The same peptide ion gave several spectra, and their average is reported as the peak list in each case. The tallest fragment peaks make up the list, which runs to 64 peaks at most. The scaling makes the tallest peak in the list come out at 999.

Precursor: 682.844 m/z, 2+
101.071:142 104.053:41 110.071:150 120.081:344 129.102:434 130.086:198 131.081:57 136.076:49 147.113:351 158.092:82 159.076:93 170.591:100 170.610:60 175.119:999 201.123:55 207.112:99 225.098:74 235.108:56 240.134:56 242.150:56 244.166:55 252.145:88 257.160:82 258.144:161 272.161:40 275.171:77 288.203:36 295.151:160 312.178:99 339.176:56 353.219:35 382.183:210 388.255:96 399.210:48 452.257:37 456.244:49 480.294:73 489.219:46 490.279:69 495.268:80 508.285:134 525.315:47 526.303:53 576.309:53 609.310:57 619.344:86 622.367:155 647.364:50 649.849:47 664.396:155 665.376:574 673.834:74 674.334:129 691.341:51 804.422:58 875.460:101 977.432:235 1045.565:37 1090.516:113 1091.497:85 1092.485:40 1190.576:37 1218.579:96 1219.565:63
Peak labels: 147.113 y1 +K | 275.171 y2 +Q | 388.255 y3 +L | 508.285 y8++ | 609.310 y10++ +SD | 235.108 b2 +FS | 977.432 b8 | 489.219 b8++ | 1090.516 b9 +L | 1218.579 b10 +Q | 129.102 y1-H2O | 130.086 y1-NH3 | 257.160 y2-H2O | 258.144 y2-NH3 | 207.112 a2 | 1190.576 a10 | 673.834 precursor-H2O++ | 674.334 precursor-NH3++ | 101.071 imm Q | 120.081 imm F | 1219.565 b10 iso1
Candidate: FSDQDRIDLQK - 99%
Monoisotopic mass: 1363.6732 Da; Intensity explained: 40%; Species: Escherichia coli; Order taken from the database: Q4-D8

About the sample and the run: Material from Escherichia coli was analysed. Fragmentation = HCD.